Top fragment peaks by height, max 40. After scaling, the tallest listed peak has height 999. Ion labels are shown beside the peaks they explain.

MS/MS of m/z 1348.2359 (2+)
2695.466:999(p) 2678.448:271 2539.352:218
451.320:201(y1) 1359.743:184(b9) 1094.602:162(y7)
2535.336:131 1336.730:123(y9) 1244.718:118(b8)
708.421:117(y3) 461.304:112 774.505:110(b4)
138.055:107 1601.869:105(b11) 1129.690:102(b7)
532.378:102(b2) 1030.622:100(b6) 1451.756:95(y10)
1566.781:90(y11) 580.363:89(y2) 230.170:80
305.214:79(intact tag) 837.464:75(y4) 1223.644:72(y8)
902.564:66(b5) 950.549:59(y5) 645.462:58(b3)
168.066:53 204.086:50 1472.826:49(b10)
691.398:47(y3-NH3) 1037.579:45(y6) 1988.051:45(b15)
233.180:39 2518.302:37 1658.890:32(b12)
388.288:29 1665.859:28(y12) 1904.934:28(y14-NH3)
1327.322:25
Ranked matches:
1) VK[+304.2071]LEQQVDDLEGSLEQEK[+304.2071] - near certain, 99%
Mods: a TMTpro tag on K2 and a TMTpro tag on K18; Calculated monoisotopic mass: 2694.4573 Da; Intensity explained: 75%; Cleavages seen: 16 of 17; Order taken from the database: V1-K2

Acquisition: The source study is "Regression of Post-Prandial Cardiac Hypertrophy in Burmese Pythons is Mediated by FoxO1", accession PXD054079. Material from Python bivittatus was analysed. Sample conditions: material: heart ventricle tissue; mixed: pooled feeding timepoints (TMT multiplex). Digestion enzyme: trypsin. Recorded on Q Exactive HF-X. Fragment peaks have been charge-reduced to 1+ wherever their charge could be determined.